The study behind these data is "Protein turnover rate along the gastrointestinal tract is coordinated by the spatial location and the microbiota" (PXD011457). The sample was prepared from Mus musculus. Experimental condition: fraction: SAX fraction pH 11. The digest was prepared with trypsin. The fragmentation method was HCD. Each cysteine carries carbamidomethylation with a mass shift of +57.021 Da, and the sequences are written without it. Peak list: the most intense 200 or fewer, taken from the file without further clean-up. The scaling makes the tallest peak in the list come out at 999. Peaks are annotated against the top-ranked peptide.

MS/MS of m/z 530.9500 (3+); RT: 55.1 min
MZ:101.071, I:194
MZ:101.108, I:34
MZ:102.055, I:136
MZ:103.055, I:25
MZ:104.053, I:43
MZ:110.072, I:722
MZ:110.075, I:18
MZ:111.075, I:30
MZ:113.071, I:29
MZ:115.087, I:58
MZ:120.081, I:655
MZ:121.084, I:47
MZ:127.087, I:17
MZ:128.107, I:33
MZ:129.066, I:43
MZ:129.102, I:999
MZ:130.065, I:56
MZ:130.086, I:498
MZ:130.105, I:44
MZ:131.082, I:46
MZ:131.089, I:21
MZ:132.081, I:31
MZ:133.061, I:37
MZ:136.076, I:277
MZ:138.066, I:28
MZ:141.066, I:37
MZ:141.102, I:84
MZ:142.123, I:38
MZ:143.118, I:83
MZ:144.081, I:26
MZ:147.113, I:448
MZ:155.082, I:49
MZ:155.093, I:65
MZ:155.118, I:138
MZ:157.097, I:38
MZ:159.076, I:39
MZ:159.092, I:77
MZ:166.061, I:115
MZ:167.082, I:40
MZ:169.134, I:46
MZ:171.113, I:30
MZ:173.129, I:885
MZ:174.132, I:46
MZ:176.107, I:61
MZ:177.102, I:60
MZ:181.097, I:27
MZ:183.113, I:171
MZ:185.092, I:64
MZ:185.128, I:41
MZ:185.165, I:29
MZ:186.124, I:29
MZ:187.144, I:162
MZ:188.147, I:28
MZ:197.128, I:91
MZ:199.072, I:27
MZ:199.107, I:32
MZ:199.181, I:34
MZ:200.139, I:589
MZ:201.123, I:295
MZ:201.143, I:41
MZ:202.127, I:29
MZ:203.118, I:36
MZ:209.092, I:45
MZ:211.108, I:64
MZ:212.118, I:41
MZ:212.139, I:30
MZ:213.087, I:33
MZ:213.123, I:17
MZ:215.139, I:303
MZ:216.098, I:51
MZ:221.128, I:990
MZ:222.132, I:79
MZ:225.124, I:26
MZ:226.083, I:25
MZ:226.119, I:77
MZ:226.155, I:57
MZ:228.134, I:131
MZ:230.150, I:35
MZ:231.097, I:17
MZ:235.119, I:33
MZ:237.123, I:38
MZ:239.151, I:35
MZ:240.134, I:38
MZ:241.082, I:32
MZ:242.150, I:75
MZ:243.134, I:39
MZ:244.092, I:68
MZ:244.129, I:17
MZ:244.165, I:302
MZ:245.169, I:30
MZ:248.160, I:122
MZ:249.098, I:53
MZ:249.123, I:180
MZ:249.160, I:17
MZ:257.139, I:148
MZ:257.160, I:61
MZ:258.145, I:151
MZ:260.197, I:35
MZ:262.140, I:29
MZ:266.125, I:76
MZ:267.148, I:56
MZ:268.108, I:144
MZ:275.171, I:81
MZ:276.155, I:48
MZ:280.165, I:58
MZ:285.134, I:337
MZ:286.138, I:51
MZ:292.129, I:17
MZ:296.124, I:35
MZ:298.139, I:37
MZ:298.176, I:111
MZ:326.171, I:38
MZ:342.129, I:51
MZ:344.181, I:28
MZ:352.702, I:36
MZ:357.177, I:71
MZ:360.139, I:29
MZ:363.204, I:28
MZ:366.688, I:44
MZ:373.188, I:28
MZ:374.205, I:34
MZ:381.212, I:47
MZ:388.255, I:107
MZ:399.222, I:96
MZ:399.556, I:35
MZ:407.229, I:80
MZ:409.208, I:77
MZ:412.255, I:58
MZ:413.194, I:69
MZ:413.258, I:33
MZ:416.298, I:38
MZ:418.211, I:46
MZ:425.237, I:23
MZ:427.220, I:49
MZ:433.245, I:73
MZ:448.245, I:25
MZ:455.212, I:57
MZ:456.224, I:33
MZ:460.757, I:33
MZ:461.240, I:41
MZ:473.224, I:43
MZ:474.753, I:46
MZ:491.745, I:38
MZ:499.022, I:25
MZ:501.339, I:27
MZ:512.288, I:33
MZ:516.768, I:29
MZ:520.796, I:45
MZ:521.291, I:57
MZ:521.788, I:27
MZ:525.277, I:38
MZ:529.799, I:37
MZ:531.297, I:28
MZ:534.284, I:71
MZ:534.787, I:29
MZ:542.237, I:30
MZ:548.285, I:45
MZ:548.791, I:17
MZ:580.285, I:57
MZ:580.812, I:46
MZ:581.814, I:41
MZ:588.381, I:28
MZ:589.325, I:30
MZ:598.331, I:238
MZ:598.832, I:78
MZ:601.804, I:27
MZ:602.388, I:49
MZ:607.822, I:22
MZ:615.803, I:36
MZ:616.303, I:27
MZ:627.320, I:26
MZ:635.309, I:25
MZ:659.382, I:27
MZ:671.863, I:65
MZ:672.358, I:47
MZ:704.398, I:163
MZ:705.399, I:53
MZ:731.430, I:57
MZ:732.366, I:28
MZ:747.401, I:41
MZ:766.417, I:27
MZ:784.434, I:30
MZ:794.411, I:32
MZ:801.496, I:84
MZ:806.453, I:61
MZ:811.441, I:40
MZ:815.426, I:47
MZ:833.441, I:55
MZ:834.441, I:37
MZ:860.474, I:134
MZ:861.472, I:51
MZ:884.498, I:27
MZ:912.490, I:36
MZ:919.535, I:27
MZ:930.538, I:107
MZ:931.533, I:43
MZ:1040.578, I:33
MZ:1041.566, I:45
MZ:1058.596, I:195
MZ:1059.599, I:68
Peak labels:
y1 +K	147.113
y2 +T	248.160
y5 +RAL	588.381
y7 +NV	801.496
y8 +E	930.538
y9 +Q	1058.596
y10^2 +H	598.331
y10^3	399.222
y11^2 +F	671.863
y11^3	448.245
b2 +TF	249.123
b9^2	580.285
b10^2 +A	615.803
y1-H2O	129.102
y1-NH3	130.086
y2-H2O	230.150
y9-H2O	1040.578
y9-NH3	1041.566
y9-H2O^2	520.796
y9-NH3^2	521.291
y10-H2O^2	589.325
a2	221.128
precursor-NH3^3	525.277
int FHQ	413.194
int FHQE	542.237
imm Q	101.071
imm K	101.108
imm E	102.055
imm H	110.072
imm F	120.081
imm H 13C	111.075
imm F 13C	121.084
y1-H2O 13C	130.105
y1-NH3 13C	131.089
a2 13C	222.132
y10^3 13C	399.556
y10^2 13C	598.832
b10^2 13C	616.303
y11^2 13C	672.358
y8 13C	931.533
y9 13C	1059.599
Candidates, best first:
#1 TFFHQENVRALTK (0.99)
Monoisotopic mass: 1589.8314 Da
Precursor mass error: -2.0 ppm
Explained intensity: 39%
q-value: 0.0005
From protein: Large subunit GTPase 1 homolog (Lsg1, Q3UM18)
Location: 581-593
Organism: Mus musculus
Observed mass: 1589.828 Da
Further peaks fit a co-eluting peptide: SLEETIIQK, 2+, precursor 530.80. Ions: b2 201.123, y2 275.171, y3 388.255, y4 501.339, y5 602.388, y6 731.430, y7 860.474